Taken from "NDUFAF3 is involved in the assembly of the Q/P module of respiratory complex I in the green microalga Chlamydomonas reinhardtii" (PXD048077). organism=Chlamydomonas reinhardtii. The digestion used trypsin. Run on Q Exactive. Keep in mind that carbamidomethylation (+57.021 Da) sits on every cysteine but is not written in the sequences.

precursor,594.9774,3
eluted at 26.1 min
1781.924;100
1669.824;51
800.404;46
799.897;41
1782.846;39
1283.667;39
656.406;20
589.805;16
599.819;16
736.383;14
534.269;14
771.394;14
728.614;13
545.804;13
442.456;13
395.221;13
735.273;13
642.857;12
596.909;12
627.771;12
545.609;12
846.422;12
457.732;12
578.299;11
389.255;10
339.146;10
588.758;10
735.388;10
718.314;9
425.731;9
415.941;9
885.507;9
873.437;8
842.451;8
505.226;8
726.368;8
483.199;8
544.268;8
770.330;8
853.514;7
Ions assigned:
656.406 y6
885.507 y8
1283.667 y12
799.897 y14^2
1669.824 y15
726.368 y13-18^2
800.404 y14^2 iso1
Peptide: IAEWSSSHTQPAVTLR, 0.90
Monoisotopic mass: 1781.9060 Da | Precursor error: +2.4 ppm | Backbone bonds with an ion: 5 of 15 | Protein's organism: Chlamydomonas reinhardtii | Observed mass: 1781.910 Da